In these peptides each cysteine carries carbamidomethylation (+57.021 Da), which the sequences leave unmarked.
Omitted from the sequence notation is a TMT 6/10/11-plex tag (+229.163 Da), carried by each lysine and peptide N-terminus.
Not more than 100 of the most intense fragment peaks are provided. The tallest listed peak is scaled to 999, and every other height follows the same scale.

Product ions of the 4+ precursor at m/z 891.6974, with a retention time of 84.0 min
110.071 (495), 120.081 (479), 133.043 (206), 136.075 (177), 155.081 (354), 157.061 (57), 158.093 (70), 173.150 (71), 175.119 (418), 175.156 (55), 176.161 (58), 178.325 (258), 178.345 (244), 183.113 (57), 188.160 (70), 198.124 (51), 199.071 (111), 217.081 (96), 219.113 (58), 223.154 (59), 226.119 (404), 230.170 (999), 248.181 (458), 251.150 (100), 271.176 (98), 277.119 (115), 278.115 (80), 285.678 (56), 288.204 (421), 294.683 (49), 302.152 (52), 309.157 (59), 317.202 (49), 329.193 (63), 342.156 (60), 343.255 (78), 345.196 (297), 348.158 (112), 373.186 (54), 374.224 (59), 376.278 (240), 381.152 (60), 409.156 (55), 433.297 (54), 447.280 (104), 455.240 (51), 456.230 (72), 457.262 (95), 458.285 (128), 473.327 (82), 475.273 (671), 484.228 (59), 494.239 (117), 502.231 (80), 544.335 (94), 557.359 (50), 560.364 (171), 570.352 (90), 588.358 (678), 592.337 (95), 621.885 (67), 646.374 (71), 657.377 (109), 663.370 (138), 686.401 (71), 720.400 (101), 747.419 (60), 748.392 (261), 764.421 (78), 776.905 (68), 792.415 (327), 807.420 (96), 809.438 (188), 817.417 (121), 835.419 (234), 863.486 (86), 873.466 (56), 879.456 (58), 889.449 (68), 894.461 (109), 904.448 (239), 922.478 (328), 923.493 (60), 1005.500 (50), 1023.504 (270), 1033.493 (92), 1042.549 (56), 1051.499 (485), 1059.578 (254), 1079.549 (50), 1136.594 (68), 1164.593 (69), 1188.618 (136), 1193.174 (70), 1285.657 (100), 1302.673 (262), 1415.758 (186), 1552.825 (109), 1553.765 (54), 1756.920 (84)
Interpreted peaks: 110.071 (imm(H)); 120.081 (imm(F)); 133.043 (imm(C(cam))); 136.075 (imm(Y)); 155.081 (internal PG); 158.093 (y1-NH3); 175.119 (y1); 199.071 (internal SE-H2O); 217.081 (internal SE); 219.113 (internal AF); 223.154 (internal HL-CO); 226.119 (internal PGA); 230.170 (tag ion); 251.150 (internal HL); 271.176 (y2-NH3); 277.119 (internal FE); 278.115 (internal YN); 288.204 (y2); 317.202 (b1); 342.156 (internal GFH); 348.158 (internal AFE); 373.186 (internal PGAF); 374.224 (b2); 381.152 (internal NEH); 409.156 (internal YNM); 447.280 (a3); 455.240 (internal GFHL); 457.262 (b3-H2O); 475.273 (b3); 494.239 (internal HLNE); 502.231 (internal PGAFE); 560.364 (a4); 570.352 (b4-H2O); 588.358 (b4); 646.374 (y5); 748.392 (b5); 776.905 (y12++); 792.415 (y6-NH3); 809.438 (y6); 817.417 (b6-H2O); 835.419 (b6); 904.448 (b7-H2O); 1005.500 (y17-H2O++); 1023.504 (a8); 1033.493 (b8-H2O); 1042.549 (y8-NH3); 1051.499 (b8); 1059.578 (y8); 1079.549 (y18-NH3++); 1136.594 (a9); 1164.593 (b9); 1188.618 (y9); 1285.657 (y10-NH3); 1302.673 (y10); 1415.758 (y11); 1552.825 (y12); 1756.920 (y14)
Rank 1: SGTICSSELPGAFEAAGFHLNEHLYNMIIR
Reliability: very strong
Other contenders: none
Modifications: only the fixed ones
Mass error: +1.8 ppm
Backbone bonds with an ion: 18 of 29
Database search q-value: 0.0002
Protein's organism: Homo sapiens
Observed mass: 3562.760 Da
Residues the ladder does not order: S7-E8, P10-A16, G17-F18, H23-L24, N26-I28

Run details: This sample is of Homo sapiens origin. The sample: material: lower extremity artery. Proteolysis: trypsin. The peptide ions were fragmented by HCD; the mass spectrometer was TripleTOF 5600.